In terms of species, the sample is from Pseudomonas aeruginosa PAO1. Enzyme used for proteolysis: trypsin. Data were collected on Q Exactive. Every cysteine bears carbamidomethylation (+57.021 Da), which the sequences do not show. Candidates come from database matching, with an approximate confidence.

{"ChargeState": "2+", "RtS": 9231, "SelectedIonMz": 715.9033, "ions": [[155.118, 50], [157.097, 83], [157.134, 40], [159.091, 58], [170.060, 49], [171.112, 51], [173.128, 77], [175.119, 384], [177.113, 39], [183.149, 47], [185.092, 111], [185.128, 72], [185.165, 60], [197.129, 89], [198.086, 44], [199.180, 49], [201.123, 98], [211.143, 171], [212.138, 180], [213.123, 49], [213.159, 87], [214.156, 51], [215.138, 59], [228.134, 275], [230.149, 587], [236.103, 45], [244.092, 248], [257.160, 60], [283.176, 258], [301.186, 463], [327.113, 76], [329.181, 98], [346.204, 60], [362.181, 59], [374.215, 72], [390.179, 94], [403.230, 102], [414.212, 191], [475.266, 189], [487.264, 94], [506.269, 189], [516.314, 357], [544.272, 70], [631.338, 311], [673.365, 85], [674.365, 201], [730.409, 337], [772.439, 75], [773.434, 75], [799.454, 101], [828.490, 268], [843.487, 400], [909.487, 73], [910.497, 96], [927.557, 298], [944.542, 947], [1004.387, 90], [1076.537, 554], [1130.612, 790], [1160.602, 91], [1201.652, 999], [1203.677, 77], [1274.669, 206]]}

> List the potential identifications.
TKAWTLVDIVER (prob. 99%)

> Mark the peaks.
175.119 y_1; 403.230 y_3; 516.314 y_4; 631.338 y_5; 730.409 y_6; 843.487 y_7; 944.542 y_8; 1130.612 y_9; 1201.652 y_10; 230.149 b_2; 301.186 b_3; 487.264 b_4; 212.138 b_2-H2O; 213.123 b_2-NH3; 283.176 b_3-H2O; 185.165 LV-CO internal; 197.129 TL-H2O internal; 213.159 LV internal; 215.138 TL internal; 159.091 imm W

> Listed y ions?
y1, y3, y4, y5, y6, y7, y8, y9 and y10.

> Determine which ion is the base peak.
Assignment for m/z 1201.652: y_10, i.e. the last 10 residues (AWTLVDIVER), charge 1+.